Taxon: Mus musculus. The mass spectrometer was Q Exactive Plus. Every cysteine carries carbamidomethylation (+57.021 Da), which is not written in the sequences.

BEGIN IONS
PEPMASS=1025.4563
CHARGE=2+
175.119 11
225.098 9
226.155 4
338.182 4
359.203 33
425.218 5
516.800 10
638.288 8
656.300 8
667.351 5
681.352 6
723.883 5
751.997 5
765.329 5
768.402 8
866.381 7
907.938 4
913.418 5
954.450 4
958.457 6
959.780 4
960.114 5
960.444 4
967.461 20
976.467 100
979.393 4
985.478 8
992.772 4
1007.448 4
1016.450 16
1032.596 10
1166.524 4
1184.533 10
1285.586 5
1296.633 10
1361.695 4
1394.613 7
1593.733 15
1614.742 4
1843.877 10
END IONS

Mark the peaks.
175.119 y1 +R; 359.203 y3 +PS; 765.329 y6 +PQT(ph); 866.381 y7 +T; 1394.613 y12; 913.418 y17++; 225.098 b2 +HS; 338.182 b3 +L; 425.218 b4 +S; 656.300 b7 +GSS; 1184.533 b12; 1285.586 b13 +T; 667.351 y6-H3PO4; 768.402 y7-H3PO4; 1296.633 y12-H3PO4; 1614.742 y16-H3PO4; 907.938 y18-H3PO4++; 638.288 b7-H2O; 1166.524 b12-H2O; 1593.733 b16-H3PO4; 976.467 precursor-H3PO4++; 1016.450 precursor-H2O++

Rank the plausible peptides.
HSLSGSSPGMKDTPQT(ph)PSR (prob. 98%)

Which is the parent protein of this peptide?
Serine/arginine repetitive matrix protein 2 (Srrm2, Q8BTI8), residues 1413 to 1431.

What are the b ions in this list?
b2, b3, b4, b7, b12 and b13.

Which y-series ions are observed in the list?
y1, y3, y6, y7, y12 and y17.